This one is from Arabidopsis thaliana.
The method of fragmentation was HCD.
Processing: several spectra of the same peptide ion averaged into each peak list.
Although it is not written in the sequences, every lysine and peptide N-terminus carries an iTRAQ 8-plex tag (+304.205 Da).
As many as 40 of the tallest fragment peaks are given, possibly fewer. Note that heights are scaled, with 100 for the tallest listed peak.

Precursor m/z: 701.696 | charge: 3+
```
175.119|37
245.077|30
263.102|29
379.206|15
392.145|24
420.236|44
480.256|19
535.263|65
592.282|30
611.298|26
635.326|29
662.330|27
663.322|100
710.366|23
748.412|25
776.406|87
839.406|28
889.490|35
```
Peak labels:
175.119: y1 +R
379.206: y3 +GF
480.256: y4 +T
611.298: y5 +M
710.366: y6 +V
839.406: y7 +E
420.236: b1 +D
535.263: b2 +N[+0.9840]
592.282: b3 +G
663.322: b4 +A
776.406: b5 +L
889.490: b6 +L
635.326: a4
748.412: a5
245.077: internal DE
263.102: internal FD
392.145: internal FDE
Best candidate: DN[+0.9840]GALLIFDEVMTGFR (0.99)
Chemical formula: C87[13C]7H147N22[15N]O29S
Theoretical neutral mass: 2102.0661 Da